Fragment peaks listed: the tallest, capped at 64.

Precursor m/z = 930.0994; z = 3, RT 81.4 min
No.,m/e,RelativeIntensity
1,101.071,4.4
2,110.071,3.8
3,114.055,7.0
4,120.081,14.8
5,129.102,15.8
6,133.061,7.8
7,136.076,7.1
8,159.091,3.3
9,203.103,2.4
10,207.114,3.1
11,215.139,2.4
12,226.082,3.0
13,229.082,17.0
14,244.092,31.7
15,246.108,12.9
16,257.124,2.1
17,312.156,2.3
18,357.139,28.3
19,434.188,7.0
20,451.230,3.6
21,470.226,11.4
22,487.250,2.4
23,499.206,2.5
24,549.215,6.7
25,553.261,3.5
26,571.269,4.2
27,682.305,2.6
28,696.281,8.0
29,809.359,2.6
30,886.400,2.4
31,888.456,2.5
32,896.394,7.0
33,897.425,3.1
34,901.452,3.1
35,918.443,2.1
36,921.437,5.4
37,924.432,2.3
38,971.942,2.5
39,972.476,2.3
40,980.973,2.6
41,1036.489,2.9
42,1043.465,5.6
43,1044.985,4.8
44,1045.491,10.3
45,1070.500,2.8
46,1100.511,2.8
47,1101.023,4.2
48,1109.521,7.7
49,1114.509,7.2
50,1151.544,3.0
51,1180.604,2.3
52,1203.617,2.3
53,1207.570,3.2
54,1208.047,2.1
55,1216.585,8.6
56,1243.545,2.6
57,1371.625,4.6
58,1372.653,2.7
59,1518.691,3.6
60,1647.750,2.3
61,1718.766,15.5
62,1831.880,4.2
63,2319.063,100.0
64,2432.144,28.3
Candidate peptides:
  [+42.0106]-ADQLTEEQIAEFKEAFSLFDKDGD (confidence 99%)
Mods: acetylation on the N-terminus | Elemental formula: C123H182N28O46 | Calculated mass: 2787.2763 Da | Precursor error: +0.0 ppm | Bond coverage: 19 of 23 | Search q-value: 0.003 | Source protein: Calmodulin-1 (CALM1, P0DP23) | Position in protein: 2-25 | Precursor neutral mass: 2787.276 Da | Order taken from the database: E7-Q8, K21-D24
Marked peaks:
  101.07 Imm-Q
  114.06 b1
  120.08 Imm-F
  215.14 internal LT
  229.08 b2
  244.09 internal DQ
  357.14 b3
  434.19 y4
  470.23 b4
  549.22 y5
  553.26 b5-H2O
  571.27 b5
  682.31 b6-H2O
  696.28 y6
  809.36 y7
  896.39 y8
  924.43 precursor-NH3+++
  971.94 y17-NH3++
  1036.49 y18-NH3++
  1043.47 y9
  1044.99 y18++
  1045.49 y18++ 13C
  1070.50 b9
  1100.51 y19-H2O++
  1109.52 y19++
  1114.51 y10
  1151.54 y20-NH3++
  1207.57 y21-H2O++
  1208.05 y21-NH3++
  1216.59 y21++
  1243.55 y11
  1371.63 y12
  1518.69 y13
  1647.75 y14
  1718.77 y15
  1831.88 y16
  2319.06 y20
  2432.14 y21

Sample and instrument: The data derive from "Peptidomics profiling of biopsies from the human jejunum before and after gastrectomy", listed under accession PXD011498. Organism: Homo sapiens. There was no protease digestion in this experiment. The spectra were recorded on Q Exactive.